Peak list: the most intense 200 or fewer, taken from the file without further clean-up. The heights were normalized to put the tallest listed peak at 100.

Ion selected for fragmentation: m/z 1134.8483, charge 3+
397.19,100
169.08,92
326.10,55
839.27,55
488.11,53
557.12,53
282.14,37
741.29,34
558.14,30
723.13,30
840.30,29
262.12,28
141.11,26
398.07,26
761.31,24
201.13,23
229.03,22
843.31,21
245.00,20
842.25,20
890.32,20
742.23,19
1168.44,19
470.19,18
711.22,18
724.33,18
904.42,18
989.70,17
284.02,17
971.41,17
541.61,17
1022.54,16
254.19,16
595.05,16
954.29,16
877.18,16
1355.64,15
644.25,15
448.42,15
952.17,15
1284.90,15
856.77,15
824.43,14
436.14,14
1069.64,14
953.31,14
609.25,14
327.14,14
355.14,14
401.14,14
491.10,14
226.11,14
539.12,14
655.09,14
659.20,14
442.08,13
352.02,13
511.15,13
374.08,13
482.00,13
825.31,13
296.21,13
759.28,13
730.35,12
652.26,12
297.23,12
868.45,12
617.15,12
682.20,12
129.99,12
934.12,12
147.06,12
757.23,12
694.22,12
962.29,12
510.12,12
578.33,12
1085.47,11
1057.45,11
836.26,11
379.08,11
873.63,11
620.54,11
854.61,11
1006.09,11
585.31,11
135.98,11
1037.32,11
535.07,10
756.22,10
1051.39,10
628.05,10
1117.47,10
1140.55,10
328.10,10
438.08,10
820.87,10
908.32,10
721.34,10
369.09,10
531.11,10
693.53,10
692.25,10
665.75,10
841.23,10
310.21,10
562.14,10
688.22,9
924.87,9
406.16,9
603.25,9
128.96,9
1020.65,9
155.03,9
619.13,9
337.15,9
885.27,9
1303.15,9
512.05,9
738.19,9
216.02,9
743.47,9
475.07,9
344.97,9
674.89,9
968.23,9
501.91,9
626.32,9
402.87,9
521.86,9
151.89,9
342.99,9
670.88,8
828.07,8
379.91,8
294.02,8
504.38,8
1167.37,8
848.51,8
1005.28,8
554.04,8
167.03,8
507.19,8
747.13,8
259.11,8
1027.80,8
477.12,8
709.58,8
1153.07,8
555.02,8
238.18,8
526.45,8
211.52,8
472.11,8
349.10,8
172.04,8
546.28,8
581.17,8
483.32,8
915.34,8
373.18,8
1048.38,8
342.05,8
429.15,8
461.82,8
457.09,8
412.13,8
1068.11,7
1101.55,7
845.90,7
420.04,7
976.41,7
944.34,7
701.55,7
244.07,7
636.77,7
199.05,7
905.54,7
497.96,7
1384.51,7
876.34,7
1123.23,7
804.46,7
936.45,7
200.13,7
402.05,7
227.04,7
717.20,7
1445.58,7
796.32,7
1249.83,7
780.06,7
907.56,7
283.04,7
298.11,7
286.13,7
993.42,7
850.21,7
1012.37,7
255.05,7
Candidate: not identified

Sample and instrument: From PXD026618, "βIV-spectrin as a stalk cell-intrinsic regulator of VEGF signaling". The sample under study is from Mus musculus. Recorded for this sample: material: endothelial cells; extract: phosphopeptide enrichment, TiO2. Spectrometer: Orbitrap Fusion Lumos. Fragment tolerance: 0.5 m/z.